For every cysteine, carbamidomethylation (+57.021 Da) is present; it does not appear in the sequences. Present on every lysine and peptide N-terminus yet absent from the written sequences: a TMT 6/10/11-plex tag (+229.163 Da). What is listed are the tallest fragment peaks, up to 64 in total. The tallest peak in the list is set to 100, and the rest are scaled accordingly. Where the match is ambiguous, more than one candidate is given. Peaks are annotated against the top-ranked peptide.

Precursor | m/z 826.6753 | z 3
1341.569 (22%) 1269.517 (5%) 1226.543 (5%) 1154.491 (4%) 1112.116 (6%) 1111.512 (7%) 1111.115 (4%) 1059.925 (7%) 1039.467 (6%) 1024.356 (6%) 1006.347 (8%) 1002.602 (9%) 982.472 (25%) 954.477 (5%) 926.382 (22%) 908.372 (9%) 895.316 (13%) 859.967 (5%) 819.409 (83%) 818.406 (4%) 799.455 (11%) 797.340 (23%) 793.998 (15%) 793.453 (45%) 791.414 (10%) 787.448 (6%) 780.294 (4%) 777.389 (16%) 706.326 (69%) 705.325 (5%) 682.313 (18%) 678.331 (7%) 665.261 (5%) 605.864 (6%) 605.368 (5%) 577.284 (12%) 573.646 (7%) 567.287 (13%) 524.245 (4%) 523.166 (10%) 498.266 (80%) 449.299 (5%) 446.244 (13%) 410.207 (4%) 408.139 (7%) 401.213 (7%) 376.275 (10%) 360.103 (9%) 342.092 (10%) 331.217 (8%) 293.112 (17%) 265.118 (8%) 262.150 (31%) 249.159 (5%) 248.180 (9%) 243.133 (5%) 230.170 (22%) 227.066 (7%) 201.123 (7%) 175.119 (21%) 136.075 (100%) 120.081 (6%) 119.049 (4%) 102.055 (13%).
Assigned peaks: 175.119: y1, 401.213: y3, 498.266: y4, 665.261: y5, 780.294: y6, 895.316: y7, 1024.356: y8, 331.217: b1, 446.244: b2, 577.284: b3, 706.326: b4, 819.409: b5, 982.472: b6, 1111.512: b7, 1226.543: b8, 1341.569: b9, 567.287: y5-H3PO4, 682.313: y6-H3PO4, 797.340: y7-H3PO4, 926.382: y8-H3PO4, 1006.347: y8-H2O, 1039.467: y9-H3PO4, 1154.491: y10-H3PO4, 1269.517: y11-H3PO4, 678.331: a4, 791.414: a5, 954.477: a6, 243.133: internal EL, 265.118: internal YE-CO, 293.112: internal YE, 342.092: internal EDD-H2O, 360.103: internal EDD, 408.139: internal YED, 523.166: internal YEDD, 102.055: immonium E, 136.075: immonium Y, 230.170: cleaved tag
Likeliest peptide: TDMELYEDDLEDDS[+79.9663]PPER 0.99
Modified residues: phosphorylation on S14 | Chemical formula: C97[13C]4H154N22[15N]O45PS | Monoisotopic mass: 2477.0032 Da | Protein match: Inositol hexakisphosphate and diphosphoinositol-pentakisphosphate kinase (ppip5k1a, A0AB32TTL5) | Precursor neutral mass: 2477.004 Da | Residues the ladder does not order: P16-E17

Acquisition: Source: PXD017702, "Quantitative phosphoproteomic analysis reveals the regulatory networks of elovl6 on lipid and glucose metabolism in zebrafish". Species: Danio rerio. Proteins were cut into peptides with trypsin. The instrument was Q Exactive Plus, and the fragmentation method was HCD.